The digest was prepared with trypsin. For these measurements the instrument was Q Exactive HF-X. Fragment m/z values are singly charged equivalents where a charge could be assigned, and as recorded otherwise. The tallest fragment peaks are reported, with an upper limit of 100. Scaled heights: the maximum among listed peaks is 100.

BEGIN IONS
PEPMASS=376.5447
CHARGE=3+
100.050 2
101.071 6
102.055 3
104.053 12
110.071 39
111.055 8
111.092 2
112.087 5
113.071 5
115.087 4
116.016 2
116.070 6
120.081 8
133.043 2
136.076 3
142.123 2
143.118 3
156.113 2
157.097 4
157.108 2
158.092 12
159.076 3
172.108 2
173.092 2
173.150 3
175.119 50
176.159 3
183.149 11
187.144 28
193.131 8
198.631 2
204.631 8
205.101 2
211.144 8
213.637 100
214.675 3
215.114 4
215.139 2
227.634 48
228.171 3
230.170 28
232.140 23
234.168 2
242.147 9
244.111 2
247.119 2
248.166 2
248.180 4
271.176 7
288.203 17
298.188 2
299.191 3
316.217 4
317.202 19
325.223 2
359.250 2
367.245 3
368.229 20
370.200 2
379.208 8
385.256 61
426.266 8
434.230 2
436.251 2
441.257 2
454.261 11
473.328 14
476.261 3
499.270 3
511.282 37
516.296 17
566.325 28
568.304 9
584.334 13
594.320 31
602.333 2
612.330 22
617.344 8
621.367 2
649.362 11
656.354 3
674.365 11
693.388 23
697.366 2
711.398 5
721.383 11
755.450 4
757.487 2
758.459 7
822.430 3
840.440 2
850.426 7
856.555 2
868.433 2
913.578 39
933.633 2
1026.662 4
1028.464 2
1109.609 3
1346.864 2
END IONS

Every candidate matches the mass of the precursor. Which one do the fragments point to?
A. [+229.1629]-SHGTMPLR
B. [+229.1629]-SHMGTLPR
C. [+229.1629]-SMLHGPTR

Answer: A
Series b and y, matched ions: 12 for A, 7 for B and 2 for C.

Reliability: high
Peak assignments:
175.119  y1
288.203  y2
385.256  y3
193.131  y3++
516.296  y4
617.344  y5
674.365  y6
317.202  b1
454.261  b2
227.634  b2++
511.282  b3
612.330  b4
157.108  y1-H2O
158.092  y1-NH3
271.176  y2-NH3
367.245  y3-H2O
368.229  y3-NH3
499.270  y4-NH3
656.354  y6-H2O
436.251  b2-H2O
594.320  b4-H2O
426.266  a2
584.334  a4
159.076  internal-GT
183.149  internal-PL-CO
211.144  internal-PL
104.053  imm M
110.071  imm H
112.087  imm R-NH3
230.170  cleaved tag